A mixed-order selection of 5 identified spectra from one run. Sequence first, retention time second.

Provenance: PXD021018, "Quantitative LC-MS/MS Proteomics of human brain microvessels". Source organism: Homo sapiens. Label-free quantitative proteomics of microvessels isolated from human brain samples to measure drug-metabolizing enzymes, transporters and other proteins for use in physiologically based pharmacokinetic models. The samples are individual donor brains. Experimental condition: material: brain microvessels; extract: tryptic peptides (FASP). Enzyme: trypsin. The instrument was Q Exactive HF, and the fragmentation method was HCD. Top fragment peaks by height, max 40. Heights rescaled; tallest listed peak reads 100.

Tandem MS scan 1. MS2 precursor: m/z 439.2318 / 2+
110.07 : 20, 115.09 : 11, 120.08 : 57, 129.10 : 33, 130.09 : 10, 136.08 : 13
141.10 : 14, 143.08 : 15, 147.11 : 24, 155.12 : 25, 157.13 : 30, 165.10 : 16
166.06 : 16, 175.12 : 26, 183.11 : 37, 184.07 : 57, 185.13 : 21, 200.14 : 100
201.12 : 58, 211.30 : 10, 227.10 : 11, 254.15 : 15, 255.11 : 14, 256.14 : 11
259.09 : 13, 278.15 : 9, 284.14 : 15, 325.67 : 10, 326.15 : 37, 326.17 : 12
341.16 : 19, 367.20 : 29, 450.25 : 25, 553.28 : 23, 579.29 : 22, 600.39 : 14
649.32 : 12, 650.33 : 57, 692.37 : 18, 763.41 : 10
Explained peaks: 200.14 a2, 650.33 y5, 129.10 y1-H2O, 367.20 y3, 147.11 y1, 553.28 y4, 341.16 internal PWG, 136.08 imm(Y), 130.09 y1-NH3, 325.67 y5++, 763.41 y6
Proposed sequence: NLPWGYK
Match probability: 99%
Runners-up: none found
Retention time: 51.5 min

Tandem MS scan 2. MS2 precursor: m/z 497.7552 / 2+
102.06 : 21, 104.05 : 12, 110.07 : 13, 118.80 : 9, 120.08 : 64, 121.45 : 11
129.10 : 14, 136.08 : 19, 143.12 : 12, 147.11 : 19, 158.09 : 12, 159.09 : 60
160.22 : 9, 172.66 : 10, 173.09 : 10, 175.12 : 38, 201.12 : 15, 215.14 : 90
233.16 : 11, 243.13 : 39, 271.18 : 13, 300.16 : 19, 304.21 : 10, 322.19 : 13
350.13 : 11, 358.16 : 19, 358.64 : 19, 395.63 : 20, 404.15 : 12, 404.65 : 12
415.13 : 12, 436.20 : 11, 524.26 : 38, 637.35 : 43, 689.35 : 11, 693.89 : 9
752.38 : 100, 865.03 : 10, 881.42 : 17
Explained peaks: 752.38 y6, 215.14 a2, 120.08 imm(F), 637.35 y5, 243.13 b2, 175.12 y1, 524.26 y4, 102.06 imm(E), 300.16 internal DLA, 358.16 b3, 881.42 y7, 322.19 y2, 104.05 imm(M), 158.09 y1-NH3, 436.20 y3-NH3
Proposed sequence: LEDLAMFR
Match probability: 95%
Runners-up: none found
Retention time: 89.2 min

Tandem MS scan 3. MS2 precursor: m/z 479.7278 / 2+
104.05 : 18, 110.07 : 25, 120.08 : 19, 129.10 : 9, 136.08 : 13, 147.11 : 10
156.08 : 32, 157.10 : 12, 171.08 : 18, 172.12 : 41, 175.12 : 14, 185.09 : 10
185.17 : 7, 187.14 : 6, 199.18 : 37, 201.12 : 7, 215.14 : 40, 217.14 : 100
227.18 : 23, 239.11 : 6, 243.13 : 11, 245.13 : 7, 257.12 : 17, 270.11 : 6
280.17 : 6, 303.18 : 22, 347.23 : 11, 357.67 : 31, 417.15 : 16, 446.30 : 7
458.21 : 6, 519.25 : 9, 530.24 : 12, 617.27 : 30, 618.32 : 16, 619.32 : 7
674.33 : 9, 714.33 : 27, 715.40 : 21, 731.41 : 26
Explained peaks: 217.14 a2, 156.08 y1, 357.67 y6++, 617.27 y5, 714.33 y6, 110.07 imm(H), 104.05 imm(M), 257.12 y2, 417.15 y3, 530.24 y4, 157.10 internal PS-CO, 185.09 internal PS, 201.12 internal SL, 245.13 b2, 239.11 y2-H2O, 458.21 internal PSLC[Carbamidomethyl]
Proposed sequence: MIPSLC[Carbamidomethyl]TH
Match probability: 99%
Runners-up: none found
Retention time: 38.9 min

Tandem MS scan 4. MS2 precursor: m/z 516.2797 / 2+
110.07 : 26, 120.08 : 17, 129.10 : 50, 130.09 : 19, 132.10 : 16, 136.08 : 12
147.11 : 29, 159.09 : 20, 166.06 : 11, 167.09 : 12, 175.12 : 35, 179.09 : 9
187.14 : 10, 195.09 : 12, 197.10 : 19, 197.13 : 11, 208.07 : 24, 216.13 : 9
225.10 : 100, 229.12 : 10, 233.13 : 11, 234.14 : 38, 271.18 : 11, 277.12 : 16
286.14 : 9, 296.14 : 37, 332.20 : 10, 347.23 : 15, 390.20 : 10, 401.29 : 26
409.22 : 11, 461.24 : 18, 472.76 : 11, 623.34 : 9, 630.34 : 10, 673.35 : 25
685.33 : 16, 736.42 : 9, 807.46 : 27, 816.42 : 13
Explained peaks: 225.10 b2, 129.10 y1-H2O, 234.14 y2, 296.14 b3, 147.11 y1, 807.46 y7, 110.07 imm(H), 130.09 y1-NH3, 197.10 a2, 461.24 internal ALFE, 120.08 imm(F), 685.33 b6, 277.12 internal FE, 347.23 y3, 409.22 b4, 472.76 y8++, 390.20 internal LFE, 332.20 internal ALF, 623.34 y5, 736.42 y6, 216.13 y2-H2O
Proposed sequence: SHALFEISK
Match probability: 99%
Runners-up: none found
Retention time: 31.7 min

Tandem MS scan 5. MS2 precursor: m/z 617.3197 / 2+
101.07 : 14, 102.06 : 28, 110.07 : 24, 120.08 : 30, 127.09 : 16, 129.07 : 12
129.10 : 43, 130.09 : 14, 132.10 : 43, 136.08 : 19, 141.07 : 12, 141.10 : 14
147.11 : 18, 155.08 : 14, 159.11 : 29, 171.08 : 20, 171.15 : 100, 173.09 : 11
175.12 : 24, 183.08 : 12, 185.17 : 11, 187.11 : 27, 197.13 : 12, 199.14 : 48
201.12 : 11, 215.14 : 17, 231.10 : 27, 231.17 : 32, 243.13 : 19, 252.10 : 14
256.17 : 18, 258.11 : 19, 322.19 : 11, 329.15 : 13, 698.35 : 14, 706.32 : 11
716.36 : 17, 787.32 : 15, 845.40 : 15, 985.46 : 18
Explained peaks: 171.15 a2, 199.14 b2, 132.10 y1, 231.17 y2, 102.06 imm(E), 256.17 b3, 985.46 b11-H2O, 716.36 b8, 845.40 b9, 698.35 b8-H2O, 101.07 imm(Q), 329.15 internal QEA
Proposed sequence: VVGSSGTQEASVL
Match probability: 99%
Runners-up: none found
Retention time: 50.2 min